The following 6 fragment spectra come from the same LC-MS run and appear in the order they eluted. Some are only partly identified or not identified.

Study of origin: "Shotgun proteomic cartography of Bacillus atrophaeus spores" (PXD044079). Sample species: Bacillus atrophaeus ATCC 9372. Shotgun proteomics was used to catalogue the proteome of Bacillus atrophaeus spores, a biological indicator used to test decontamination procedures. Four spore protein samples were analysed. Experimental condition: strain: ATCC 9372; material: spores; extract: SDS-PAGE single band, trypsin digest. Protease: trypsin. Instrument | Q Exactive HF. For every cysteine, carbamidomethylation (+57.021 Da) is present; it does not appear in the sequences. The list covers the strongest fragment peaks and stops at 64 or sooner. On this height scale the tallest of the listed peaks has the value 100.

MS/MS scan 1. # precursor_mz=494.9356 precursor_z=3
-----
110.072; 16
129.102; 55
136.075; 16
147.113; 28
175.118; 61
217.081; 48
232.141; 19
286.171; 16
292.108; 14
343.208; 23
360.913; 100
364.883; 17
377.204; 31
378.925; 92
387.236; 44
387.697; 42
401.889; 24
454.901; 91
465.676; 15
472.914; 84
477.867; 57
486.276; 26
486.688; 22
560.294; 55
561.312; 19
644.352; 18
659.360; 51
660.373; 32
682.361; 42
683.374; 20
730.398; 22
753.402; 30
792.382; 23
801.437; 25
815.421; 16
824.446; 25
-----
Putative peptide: RVSPGGQAAVTHFR, very likely, 90%
Bonds covered: 6 of 13
Organism: Bacillus atrophaeus
Observed mass: 1481.785 Da
Stretches of unproven order: R1-S3, P4-Q7, T11-F13
Explained peaks:
mz,ion
110.072,imm(H)
175.118,y1+
343.208,b3+
377.204,b8++
560.294,y4+
659.360,y5+
682.361,b7+
730.398,y6+
753.402,b8+
801.437,y7+

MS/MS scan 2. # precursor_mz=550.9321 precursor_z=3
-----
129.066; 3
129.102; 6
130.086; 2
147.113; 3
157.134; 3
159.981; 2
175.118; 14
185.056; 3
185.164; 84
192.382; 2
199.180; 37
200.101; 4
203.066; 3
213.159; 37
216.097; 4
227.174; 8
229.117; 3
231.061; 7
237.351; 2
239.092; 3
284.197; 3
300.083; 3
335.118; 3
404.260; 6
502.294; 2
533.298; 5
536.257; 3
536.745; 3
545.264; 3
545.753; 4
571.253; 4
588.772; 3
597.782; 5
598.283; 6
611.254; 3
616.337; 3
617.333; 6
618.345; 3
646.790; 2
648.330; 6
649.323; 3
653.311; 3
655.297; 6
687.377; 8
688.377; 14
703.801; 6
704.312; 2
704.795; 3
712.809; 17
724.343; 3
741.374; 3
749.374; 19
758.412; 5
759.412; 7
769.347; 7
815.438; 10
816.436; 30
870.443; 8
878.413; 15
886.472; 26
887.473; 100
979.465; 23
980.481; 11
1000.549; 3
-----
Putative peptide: LLDDSQTETDETKR, near certain, 99%
Bonds covered: 11 of 13
Organism: Bacillus atrophaeus
Observed mass: 1649.774 Da
Stretches of unproven order: S5-Q6, T12-K13
Explained peaks:
mz,ion
175.118,y1+
199.180,a2+
227.174,b2+
404.260,y3+
533.298,y4+
545.753,y9-NH3++
588.772,y10-H2O++
597.782,y10++
598.283,y10++ iso1
648.330,y5+
655.297,y11++
703.801,y12-H2O++
712.809,y12++
749.374,y6+
769.347,y13++
878.413,y7+
979.465,y8+
Likely interfering peptide: VIAGAANNQLK (2+), giving y1+ 147.113, b2+ 213.159, b3+ 284.197, y4+ 502.294, y5+ 616.337, y6+ 687.377, y7+ 758.412, y8+ 815.438, y9+ 886.472

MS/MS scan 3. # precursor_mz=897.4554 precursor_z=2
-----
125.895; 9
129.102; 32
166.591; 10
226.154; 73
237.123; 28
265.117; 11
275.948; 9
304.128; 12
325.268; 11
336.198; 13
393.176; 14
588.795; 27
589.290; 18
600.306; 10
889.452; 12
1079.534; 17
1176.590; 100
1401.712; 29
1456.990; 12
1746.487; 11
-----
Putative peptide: TYQPKPPYIWNCVK, very likely, 90%
Bonds covered: 4 of 13
Organism: Bacillus atrophaeus
Observed mass: 1792.896 Da
Stretches of unproven order: T1-Y2, P4-K5, P7-K14
Explained peaks:
mz,ion
129.102,y1-H2O+
226.154,internal PK
237.123,a2+
265.117,b2+
393.176,b3+
588.795,y9++
600.306,b5-H2O+
1079.534,y8+
1176.590,y9+
1401.712,y11+

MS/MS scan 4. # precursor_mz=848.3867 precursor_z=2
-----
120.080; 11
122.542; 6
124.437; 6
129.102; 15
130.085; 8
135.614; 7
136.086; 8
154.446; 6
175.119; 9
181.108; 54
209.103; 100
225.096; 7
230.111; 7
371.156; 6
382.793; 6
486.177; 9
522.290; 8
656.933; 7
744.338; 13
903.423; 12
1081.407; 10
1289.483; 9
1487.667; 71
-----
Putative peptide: HAPSADDVSMYDFLK, toss-up, 60%
Observed mass: 1694.759 Da
Explained peaks:
mz,ion
120.080,imm(F)
129.102,y1-H2O+
130.085,y1-NH3+
181.108,a2+
209.103,b2+
371.156,internal PSAD
522.290,y4+
744.338,y13++
903.423,y7+
1487.667,y13+

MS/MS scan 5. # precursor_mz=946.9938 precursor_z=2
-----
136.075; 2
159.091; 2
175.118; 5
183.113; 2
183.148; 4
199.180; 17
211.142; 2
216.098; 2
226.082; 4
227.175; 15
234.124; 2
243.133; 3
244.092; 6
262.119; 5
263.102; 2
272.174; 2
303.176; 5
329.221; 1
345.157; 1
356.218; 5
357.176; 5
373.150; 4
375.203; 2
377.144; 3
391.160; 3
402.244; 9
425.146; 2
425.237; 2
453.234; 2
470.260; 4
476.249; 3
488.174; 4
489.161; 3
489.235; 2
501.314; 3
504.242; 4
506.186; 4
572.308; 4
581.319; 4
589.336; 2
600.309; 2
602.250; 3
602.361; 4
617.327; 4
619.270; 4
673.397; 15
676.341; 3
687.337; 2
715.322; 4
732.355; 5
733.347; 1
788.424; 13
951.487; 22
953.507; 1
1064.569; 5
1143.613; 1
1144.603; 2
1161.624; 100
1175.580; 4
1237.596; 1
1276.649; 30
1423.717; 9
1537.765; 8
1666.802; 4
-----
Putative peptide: ILENFDPIYDATVVQR, near certain, 99%
Bonds covered: 14 of 15
Organism: Bacillus atrophaeus
Observed mass: 1891.973 Da
Stretches of unproven order: none
Explained peaks:
mz,ion
136.075,imm(Y)
175.118,y1+
183.148,internal PI-CO
199.180,a2+
211.142,internal PI
216.098,internal EN-CO
226.082,internal EN-H2O
227.175,b2+
234.124,internal NF-CO
243.133,internal LE
244.092,internal EN
262.119,internal NF
263.102,internal FD
303.176,y2+
356.218,b3+
357.176,internal LEN
373.150,internal ENF-H2O
377.144,internal NFD
391.160,internal ENF
402.244,y3+
453.234,b4-NH3+
470.260,b4+
476.249,y8++
489.235,internal DPIY
501.314,y4+
504.242,internal LENF
506.186,internal ENFD
572.308,y10-H2O++
581.319,y10++
589.336,a5+
602.361,y5+
617.327,b5+
673.397,y6+
715.322,b6-NH3+
732.355,b6+
788.424,y7+
951.487,y8+
1064.569,y9+
1143.613,y10-H2O+
1144.603,y10-NH3+
1161.624,y10+
1276.649,y11+
1423.717,y12+
1537.765,y13+
1666.802,y14+

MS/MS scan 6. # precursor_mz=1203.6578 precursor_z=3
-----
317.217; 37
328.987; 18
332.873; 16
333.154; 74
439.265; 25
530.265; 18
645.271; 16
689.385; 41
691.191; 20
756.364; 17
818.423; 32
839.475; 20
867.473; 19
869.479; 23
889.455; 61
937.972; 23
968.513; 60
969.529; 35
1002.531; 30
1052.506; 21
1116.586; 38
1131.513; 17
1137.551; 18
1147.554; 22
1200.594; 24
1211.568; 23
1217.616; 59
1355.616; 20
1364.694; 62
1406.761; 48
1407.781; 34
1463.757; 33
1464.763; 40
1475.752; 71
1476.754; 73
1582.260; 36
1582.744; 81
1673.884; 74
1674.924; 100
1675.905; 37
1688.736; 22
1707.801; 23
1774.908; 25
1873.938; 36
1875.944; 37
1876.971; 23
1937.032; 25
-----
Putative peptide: LLEVDLDAVKPNVPSLMTPIVFTNLAEGESVGIK, very likely, 90%
Bonds covered: 13 of 33
Organism: Bacillus atrophaeus
Observed mass: 3607.952 Da
Stretches of unproven order: L1-V9, K10-V13, P14-M17, P19-I20, G28-V31, G32-K34
Explained peaks:
mz,ion
317.217,y3+
689.385,y7+
818.423,y8+
889.455,y9+
968.513,b9+
1002.531,y10+
1116.586,y11+
1200.594,y12-NH3+
1217.616,y12+
1364.694,y13+
1406.761,b13+
1463.757,y14+
1464.763,y14+ iso1
1673.884,y16+
1774.908,y17+